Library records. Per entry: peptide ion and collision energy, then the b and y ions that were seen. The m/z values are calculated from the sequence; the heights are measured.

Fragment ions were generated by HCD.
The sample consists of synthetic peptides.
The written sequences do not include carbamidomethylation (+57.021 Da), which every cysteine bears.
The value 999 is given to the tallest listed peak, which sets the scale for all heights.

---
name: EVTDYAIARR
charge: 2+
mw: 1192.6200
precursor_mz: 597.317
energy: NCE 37
masses: [175.1190, 229.1183, 293.6928, 330.1660, 331.2201, 375.2245, 402.2572, 432.7379, 445.1929, 483.2618, 515.3412, 532.7960, 586.3784, 608.2562, 679.2933, 749.4417, 864.4686, 965.5163, 1019.5156, 1064.5847]
heights: [330, 135, 46, 14, 16, 999, 59, 54, 36, 181, 67, 141, 92, 14, 18, 81, 50, 77, 41, 2]
assignment: ["y1", "b2", "y5^2+", "b3", "y2", "y6^2+", "y3", "y7^2+", "b4", "y8^2+", "y4", "y9^2+", "y5", "b5", "b6", "y6", "y7", "y8", "b9", "y9"]

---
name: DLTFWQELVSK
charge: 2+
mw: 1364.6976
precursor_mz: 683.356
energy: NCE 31
masses: [147.1128, 229.1183, 234.1448, 330.1660, 333.2133, 445.2425, 446.2973, 477.2344, 518.7767, 569.3006, 575.3399, 663.3137, 703.3985, 791.3723, 889.4778, 920.4149, 1033.4989, 1036.5463, 1137.5939]
heights: [79, 554, 380, 355, 189, 105, 164, 34, 56, 30, 231, 35, 402, 16, 999, 24, 12, 455, 344]
assignment: ["y1", "b2", "y2", "b3", "y3", "y7^2+", "y4", "b4", "y8^2+", "y9^2+", "y5", "b5", "y6", "b6", "y7", "b7", "b8", "y8", "y9"]

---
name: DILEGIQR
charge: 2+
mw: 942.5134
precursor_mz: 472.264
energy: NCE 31
masses: [175.1190, 229.1183, 303.1775, 342.2024, 358.2085, 416.2616, 471.2449, 473.2831, 528.2664, 602.3256, 715.4097, 828.4938]
heights: [106, 462, 70, 60, 37, 41, 12, 737, 6, 739, 999, 2]
assignment: ["y1", "b2", "y2", "b3", "y6^2+", "y3", "b4", "y4", "b5", "y5", "y6", "y7"]

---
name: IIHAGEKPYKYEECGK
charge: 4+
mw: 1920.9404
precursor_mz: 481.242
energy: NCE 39
masses: [147.1128, 204.1343, 227.1754, 364.1649, 364.2343, 391.8463, 435.2714, 457.2078, 492.2929, 493.2075, 538.7395, 565.9313, 587.2659, 621.3355, 622.2501, 651.3134, 744.3454, 779.8640, 785.3134, 848.3934, 913.4084, 1076.4717, 1173.5245, 1301.6195]
heights: [291, 366, 84, 790, 269, 64, 58, 128, 53, 449, 93, 329, 265, 77, 460, 113, 109, 222, 999, 41, 422, 225, 380, 19]
assignment: ["y1", "y2", "b2", "y3", "b3", "y9^3+", "b4", "y7^2+", "b5", "y4", "y8^2+", "y14^3+", "y9^2+", "b6", "y5", "y10^2+", "y12^2+", "y13^2+", "y6", "y14^2+", "y7", "y8", "y9", "y10"]

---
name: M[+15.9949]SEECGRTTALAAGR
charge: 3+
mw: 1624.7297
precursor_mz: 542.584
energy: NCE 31
masses: [175.1190, 232.1404, 235.0747, 303.1775, 364.1173, 374.2146, 458.7698, 484.1840, 487.2805, 487.2987, 558.3358, 567.2958, 631.8171, 659.3835, 662.2870, 696.3384, 739.8544, 760.4312]
heights: [114, 57, 195, 158, 104, 417, 35, 29, 431, 431, 174, 747, 889, 52, 18, 999, 779, 58]
assignment: ["y1", "y2", "b2", "y3", "b3", "y4", "y9^2+", "b8^2+", "y10^2+", "y5", "y6", "y11^2+", "y12^2+", "y7", "b12^2+", "y13^2+", "y14^2+", "y8"]

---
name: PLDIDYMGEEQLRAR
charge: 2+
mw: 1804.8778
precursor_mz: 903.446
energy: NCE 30
masses: [175.1190, 211.1441, 326.1711, 554.2820, 626.8088, 684.3223, 717.3454, 740.8643, 772.4424, 798.3777, 854.9198, 1252.6102]
heights: [129, 37, 159, 122, 999, 42, 36, 767, 37, 114, 39, 57]
assignment: ["y1", "b2", "b3", "b5", "y10^2+", "y11^2+", "b6", "y12^2+", "y6", "y13^2+", "y14^2+", "y10"]

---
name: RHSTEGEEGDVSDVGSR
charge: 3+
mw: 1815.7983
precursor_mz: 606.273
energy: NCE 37
masses: [147.5873, 175.1190, 191.1033, 241.6271, 262.1510, 294.1673, 306.1484, 319.1725, 334.6592, 381.1993, 399.1805, 418.2408, 463.7018, 482.2470, 492.2125, 533.2678, 549.7260, 611.2896, 620.2998, 668.3110, 719.3682, 797.3536, 834.3952, 891.4166, 926.3962, 983.4177, 1020.4592, 1098.4447, 1149.5018, 1197.5131, 1206.5233, 1399.5720]
heights: [6, 98, 10, 24, 26, 168, 50, 200, 106, 65, 202, 765, 138, 97, 59, 287, 237, 289, 999, 298, 359, 380, 136, 319, 91, 56, 105, 386, 6, 7, 16, 10]
assignment: ["b2^2+", "y1", "b3^2+", "b4^2+", "y2", "b2", "b5^2+", "y3", "b6^2+", "b3", "b7^2+", "y4", "b8^2+", "b4", "b9^2+", "y5", "b10^2+", "b5", "y6", "b6", "y7", "b7", "y8", "y9", "b8", "b9", "y10", "b10", "y11", "b11", "y12", "b13"]

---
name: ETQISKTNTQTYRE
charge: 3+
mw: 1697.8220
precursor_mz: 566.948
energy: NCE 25
masses: [148.0604, 231.0975, 234.1161, 284.6399, 304.1616, 348.6692, 359.1561, 399.1931, 451.7325, 456.2145, 467.2249, 472.2402, 502.2564, 506.7383, 559.2722, 568.2725, 570.7858, 614.3018, 616.8095, 670.8439, 696.3311, 698.3412, 734.8732, 776.3917, 785.3970, 797.3788, 902.4578, 911.4218, 1003.5055, 1012.4694, 1140.5643, 1227.5964]
heights: [22, 101, 1, 25, 28, 29, 84, 65, 4, 8, 118, 25, 9, 16, 5, 337, 147, 999, 2, 495, 103, 2, 222, 5, 14, 34, 4, 18, 3, 31, 3, 5]
assignment: ["y1", "b2", "y3^2+", "y4^2+", "y2", "y5^2+", "b3", "y6^2+", "b8^2+", "y7^2+", "y3", "b4", "b9^2+", "y8^2+", "b5", "y4", "y9^2+", "y10^2+", "b11^2+", "y11^2+", "y5", "b12^2+", "y12^2+", "b13^2+", "y13^2+", "y6", "b8", "y7", "b9", "y8", "y9", "y10"]

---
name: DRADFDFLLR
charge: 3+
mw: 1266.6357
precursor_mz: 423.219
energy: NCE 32
masses: [175.1190, 272.1353, 288.2030, 343.1725, 401.2871, 458.1994, 548.3555, 605.2678, 663.3824, 720.2947, 867.3632]
heights: [656, 82, 842, 100, 725, 999, 558, 365, 148, 775, 105]
assignment: ["y1", "b2", "y2", "b3", "y3", "b4", "y4", "b5", "y5", "b6", "b7"]

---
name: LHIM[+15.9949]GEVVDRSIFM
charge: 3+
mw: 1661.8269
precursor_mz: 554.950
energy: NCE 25
masses: [150.0583, 251.1503, 297.1267, 349.1705, 364.2343, 398.7047, 434.2233, 511.2697, 627.3190, 683.8610, 697.3338, 757.3952, 768.3709, 796.4022, 867.4393]
heights: [827, 113, 470, 79, 80, 50, 120, 81, 327, 941, 279, 999, 320, 235, 326]
assignment: ["y1", "b2", "y2", "b6^2+", "b3", "b7^2+", "y7^2+", "b4", "b11^2+", "b12^2+", "b6", "b13^2+", "y6", "b7", "y7"]